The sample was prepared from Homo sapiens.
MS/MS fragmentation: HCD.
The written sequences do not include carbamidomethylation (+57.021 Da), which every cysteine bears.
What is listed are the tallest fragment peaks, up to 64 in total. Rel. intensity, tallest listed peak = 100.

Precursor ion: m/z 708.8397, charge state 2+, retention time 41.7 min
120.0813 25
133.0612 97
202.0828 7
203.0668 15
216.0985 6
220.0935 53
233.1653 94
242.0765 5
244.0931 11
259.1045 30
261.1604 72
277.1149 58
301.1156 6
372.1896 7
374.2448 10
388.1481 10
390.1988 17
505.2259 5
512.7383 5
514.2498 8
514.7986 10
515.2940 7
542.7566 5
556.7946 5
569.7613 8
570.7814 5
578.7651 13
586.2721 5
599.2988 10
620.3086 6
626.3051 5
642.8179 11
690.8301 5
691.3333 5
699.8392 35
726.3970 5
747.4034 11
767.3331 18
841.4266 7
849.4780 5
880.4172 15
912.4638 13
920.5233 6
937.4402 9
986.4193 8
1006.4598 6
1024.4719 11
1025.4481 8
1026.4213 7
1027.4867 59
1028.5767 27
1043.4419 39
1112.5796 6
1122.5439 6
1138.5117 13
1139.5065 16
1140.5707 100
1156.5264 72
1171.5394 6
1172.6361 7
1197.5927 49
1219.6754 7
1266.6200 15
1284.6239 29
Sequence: FILGSAHDADIGSN (almost certain)
Modifications: none | Molecular formula: C61H93N17O22 | Share of listed intensity explained: 81% | Backbone bonds with an ion: 10 of 13 | Taxon: Homo sapiens | Observed mass: 1415.665 Da | Residues the ladder does not order: F1-I2, S5-H7
Interpreted peaks: b11 at 1140.5707, y1 at 133.0612, a2 at 233.1653, y12 at 1156.5264, b2 at 261.1604, b10 at 1027.4867, y3 at 277.1149, y2 at 220.0935, b12 at 1197.5927, y11 at 1043.4419, p-18^2 at 699.8392, y3-18 at 259.1045, b13 at 1284.6239, F immonium at 120.0813, y4 at 390.1988, y12-17 at 1139.5065, y2-17 at 203.0668, b13-18 at 1266.6200, y12^2 at 578.7651, y12-18 at 1138.5117, b9 at 912.4638, b13^2 at 642.8179, b12^2 at 599.2988, b3 at 374.2448, b10^2 at 514.2498, y10 at 986.4193, y12-18^2 at 569.7613, b8 at 841.4266, y4-18 at 372.1896, y11-17 at 1026.4213, y2-18 at 202.0828, a11 at 1112.5796, internal-GSA at 216.0985, y13-18^2 at 626.3051, b7 at 726.3970, y5 at 505.2259